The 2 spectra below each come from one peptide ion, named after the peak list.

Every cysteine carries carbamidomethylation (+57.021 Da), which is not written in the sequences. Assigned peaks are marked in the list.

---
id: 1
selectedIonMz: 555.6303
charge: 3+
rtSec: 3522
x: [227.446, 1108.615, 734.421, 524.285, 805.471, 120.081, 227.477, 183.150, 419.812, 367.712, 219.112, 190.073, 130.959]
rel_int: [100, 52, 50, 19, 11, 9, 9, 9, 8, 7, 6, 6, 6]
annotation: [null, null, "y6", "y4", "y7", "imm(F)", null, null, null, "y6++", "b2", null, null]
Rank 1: AFAVWGEVAPLTFTR, good, 90%

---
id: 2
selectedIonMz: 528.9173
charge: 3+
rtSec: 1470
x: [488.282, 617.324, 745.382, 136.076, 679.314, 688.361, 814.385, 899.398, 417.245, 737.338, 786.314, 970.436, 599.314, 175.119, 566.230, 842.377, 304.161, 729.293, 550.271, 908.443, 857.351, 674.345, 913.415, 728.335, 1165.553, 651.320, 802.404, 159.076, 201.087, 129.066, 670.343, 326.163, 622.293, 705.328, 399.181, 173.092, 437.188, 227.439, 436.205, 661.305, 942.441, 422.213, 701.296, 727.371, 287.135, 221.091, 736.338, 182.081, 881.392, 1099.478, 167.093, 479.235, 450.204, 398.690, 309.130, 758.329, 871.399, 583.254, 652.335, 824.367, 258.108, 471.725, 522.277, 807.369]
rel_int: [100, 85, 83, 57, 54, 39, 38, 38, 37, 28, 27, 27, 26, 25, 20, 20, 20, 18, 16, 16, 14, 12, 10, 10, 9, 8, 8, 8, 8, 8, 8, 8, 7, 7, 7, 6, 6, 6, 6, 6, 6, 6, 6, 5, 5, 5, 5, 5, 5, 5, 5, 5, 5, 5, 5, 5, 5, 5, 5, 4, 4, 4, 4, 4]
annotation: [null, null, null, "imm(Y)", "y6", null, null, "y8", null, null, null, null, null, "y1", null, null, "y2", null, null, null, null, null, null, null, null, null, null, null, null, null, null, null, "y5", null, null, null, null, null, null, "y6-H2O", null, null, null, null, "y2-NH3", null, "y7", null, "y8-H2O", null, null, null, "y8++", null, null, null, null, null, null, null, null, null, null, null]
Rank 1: LEERTGYGGGFNER, good, 90%

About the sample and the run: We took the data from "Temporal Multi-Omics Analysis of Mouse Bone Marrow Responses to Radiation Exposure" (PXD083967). The sample material stems from Mus musculus. Bone marrow lysed by sonication in urea/Tris/Rapigest, trypsin digested; LC-MS/MS on Vanquish Neo UHPLC with Orbitrap Exploris 240. Sample conditions: strain: C57BL/6; material: bone marrow; method: proteomics LC-MS/MS, Orbitrap Exploris 240. Digest: trypsin.